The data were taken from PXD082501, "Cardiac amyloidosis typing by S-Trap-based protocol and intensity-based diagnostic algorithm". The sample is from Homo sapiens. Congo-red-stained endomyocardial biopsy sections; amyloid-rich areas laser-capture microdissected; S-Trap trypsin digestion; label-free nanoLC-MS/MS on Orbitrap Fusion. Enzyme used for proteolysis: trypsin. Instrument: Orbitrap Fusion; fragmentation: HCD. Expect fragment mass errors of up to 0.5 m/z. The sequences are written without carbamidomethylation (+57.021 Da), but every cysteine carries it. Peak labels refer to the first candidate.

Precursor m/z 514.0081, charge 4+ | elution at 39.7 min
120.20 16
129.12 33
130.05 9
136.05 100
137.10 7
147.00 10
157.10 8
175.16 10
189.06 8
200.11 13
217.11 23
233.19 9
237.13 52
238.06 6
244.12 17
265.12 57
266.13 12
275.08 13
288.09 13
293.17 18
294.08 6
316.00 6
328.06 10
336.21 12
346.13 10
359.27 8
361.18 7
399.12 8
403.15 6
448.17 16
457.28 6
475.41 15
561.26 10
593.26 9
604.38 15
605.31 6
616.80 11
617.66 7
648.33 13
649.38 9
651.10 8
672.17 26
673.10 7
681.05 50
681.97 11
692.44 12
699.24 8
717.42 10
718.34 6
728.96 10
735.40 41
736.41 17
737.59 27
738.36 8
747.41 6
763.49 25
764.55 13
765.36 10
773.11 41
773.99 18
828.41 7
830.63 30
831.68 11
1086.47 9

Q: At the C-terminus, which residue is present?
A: The residue is lysine (K).

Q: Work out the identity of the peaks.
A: y1 +K 147.00 | y3 +AK 346.13 | y4 +E 475.41 | y5 +E 604.38 | y6 +L 717.42 | y6²⁺ 359.27 | y10²⁺ 616.80 | y11²⁺ +Q 681.05 | y12²⁺ +I 737.59 | y13²⁺ +A 773.11 | y14²⁺ +D 830.63 | b2 +YE 293.17 | y1-H2O 129.12 | y4-H2O 457.28 | y7-H2O 828.41 | a2 265.12 | y2 or b2-H2O 275.08 | immonium Y 136.05 | y5+i 605.31 | y6+i 718.34

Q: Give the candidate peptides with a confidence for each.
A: YETDAIQRTEELEEAKK
Probability: 99%